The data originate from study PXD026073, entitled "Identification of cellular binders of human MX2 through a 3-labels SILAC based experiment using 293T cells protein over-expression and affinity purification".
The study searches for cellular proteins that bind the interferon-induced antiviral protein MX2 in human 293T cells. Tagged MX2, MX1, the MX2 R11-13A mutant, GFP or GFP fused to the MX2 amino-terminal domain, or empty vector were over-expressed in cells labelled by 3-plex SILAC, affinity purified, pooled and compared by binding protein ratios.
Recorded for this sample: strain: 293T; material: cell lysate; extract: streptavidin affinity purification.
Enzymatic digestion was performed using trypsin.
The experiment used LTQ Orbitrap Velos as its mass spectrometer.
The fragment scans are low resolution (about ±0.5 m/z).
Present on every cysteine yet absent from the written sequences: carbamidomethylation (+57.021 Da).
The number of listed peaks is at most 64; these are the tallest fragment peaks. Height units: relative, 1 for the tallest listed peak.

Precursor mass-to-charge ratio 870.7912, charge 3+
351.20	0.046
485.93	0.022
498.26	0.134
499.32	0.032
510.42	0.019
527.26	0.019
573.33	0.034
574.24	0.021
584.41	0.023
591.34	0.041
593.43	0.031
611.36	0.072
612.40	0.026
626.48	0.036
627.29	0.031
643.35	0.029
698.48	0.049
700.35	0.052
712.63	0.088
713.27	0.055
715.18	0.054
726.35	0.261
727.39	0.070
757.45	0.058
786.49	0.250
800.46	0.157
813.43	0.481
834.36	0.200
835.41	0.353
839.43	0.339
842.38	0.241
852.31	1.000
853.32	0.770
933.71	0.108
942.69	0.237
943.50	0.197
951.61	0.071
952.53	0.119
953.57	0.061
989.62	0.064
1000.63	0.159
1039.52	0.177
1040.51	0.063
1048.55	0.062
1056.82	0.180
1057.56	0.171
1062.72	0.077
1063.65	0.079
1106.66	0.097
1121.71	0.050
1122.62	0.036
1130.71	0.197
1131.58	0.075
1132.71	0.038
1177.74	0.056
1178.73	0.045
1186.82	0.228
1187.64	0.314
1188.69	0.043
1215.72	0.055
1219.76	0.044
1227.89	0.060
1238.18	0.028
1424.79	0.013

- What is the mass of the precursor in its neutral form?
  Applying (m/z − 1.00728) × 3 yields 2609.352 Da.

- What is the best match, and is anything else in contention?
  - GDPESPR[Label:13C(6)]PPALDDAFSILDLFLGR[Label:13C(6)] | near certain, 99%

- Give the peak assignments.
  351.20 [y3]; 498.26 [y4]; 499.32 [y4 isotope]; 611.36 [y5]; 612.40 [y5 isotope]; 712.63 [b14^2]; 726.35 [y6]; 727.39 [y6 isotope]; 786.49 [b15^2]; 813.43 [y22^3]; 839.43 [y7]; 842.38 [b8]; 933.71 [y17^2]; 942.69 [b18^2]; 952.53 [y8]; 953.57 [y8 isotope]; 1000.63 [b19^2]; 1039.52 [y9]; 1040.51 [y9 isotope]; 1056.82 [b20^2]; 1106.66 [y20^2]; 1130.71 [b21^2]; 1186.82 [y10 or b22^2]; 1215.72 [b23^2]; 1219.76 [y22^2]

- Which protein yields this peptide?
  HCLS1-associated protein X-1 (HAX1, O00165), residues 251 to 274.